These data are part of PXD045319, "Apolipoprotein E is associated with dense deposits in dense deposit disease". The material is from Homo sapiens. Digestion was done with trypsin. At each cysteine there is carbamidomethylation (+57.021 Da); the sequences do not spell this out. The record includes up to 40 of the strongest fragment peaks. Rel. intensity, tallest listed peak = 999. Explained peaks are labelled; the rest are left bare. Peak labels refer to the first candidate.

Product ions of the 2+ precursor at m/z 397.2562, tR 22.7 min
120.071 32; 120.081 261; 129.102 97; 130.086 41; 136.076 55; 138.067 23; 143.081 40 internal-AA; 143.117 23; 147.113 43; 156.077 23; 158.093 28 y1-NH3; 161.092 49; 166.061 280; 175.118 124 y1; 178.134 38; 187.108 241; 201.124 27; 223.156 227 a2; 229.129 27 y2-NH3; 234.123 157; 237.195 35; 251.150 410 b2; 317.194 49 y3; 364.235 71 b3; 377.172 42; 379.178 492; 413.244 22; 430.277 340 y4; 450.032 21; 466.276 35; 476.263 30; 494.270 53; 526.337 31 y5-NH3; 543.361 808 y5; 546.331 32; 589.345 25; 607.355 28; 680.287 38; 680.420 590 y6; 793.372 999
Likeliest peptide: IHLLAAR - very high
Explained intensity: 46% | Backbone bonds with an ion: 5 of 6 | Source protein: Extended synaptotagmin-1 (ESYT1, Q9BSJ8) | Residues: 333-339 | Species: Homo sapiens | Precursor neutral mass: 792.498 Da | Order taken from the database: none